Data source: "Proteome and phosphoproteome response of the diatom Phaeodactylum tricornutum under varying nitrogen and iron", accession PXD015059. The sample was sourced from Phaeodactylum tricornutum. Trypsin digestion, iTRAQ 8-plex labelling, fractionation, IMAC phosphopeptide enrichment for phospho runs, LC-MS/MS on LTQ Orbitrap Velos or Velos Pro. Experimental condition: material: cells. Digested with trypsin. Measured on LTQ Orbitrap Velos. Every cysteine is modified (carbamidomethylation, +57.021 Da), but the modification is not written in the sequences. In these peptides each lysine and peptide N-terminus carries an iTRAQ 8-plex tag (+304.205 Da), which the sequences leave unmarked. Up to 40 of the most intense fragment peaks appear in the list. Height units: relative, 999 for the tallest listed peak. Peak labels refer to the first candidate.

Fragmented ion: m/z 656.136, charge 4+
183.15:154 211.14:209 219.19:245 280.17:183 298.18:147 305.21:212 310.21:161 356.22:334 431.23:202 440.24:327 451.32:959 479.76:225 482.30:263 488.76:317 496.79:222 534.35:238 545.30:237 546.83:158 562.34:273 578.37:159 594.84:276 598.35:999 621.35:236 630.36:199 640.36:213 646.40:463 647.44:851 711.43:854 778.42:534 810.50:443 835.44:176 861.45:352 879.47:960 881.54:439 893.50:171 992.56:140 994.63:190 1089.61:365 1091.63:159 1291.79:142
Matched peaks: 451.32: y1 +K; 598.35: y2 +M(ox); 711.43: y3 +L; 356.22: y3++; 810.50: y4 +V; 881.54: y5 +A; 994.63: y6 +L; 1291.79: y9 +PSI; 646.40: y9++; 562.34: b3 +ASV; 778.42: b5 +TD; 879.47: b6 +T; 1089.61: b8 +PL; 647.44: y3-CH4SO; 861.45: b6-H2O; 534.35: a3; 183.15: internal PL-CO; 211.14: internal PL; 280.17: internal PSI-H2O; 298.18: internal PSI; 310.21: internal PLV; 431.23: internal AVLM(ox); 482.30: internal PSILA; 305.21: whole tag
Peptide: ASVTDTPLVAAPSILAVLM(ox)K
Assignment confidence: 0.99
Elemental formula: C104[13C]14H205N27[15N]2O34S | Calculated mass: 2620.5335 Da | Explained intensity: 74% | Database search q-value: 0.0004 | Protein: Uncharacterized protein (PHATRDRAFT_42497, B7FRH8) | Protein positions: 100-119 | Neutral mass: 2620.515 Da